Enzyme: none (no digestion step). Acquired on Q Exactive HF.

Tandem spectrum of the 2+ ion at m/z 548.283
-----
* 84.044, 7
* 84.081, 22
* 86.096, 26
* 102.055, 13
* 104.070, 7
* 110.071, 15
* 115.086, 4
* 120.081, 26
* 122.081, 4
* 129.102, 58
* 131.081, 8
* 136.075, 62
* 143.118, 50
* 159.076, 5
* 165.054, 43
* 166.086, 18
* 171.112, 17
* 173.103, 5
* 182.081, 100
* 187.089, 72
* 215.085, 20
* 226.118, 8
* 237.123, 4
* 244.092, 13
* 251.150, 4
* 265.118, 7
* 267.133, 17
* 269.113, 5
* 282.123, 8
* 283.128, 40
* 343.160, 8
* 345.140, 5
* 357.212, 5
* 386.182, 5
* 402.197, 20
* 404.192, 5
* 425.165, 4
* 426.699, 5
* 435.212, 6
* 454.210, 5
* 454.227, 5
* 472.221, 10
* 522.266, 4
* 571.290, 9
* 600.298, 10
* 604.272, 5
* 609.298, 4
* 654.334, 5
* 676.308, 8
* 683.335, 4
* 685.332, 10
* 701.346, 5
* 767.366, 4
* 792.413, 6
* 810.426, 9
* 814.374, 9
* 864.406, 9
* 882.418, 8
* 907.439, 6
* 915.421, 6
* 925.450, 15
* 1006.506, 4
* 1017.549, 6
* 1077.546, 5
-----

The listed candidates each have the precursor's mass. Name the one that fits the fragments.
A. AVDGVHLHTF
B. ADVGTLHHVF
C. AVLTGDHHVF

A, that is, AVDGVHLHTF. A count of matched b and y ions gives 8 for A, 3 for B and 3 for C.

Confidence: confident, 99%
Matched peaks: imm. L/I = 86.096, imm. H = 110.071, imm. F = 120.081, a2+ = 143.118, y1+ = 166.086, b2+ = 171.112, y2+ = 267.133, b4+ = 343.160, y3-H2O+ = 386.182, y3+ = 404.192, y8-H2O++ = 454.227, y5+ = 654.334, y7-H2O+ = 792.413, y7+ = 810.426, y8-H2O+ = 907.439, y8+ = 925.450, y9-H2O+ = 1006.506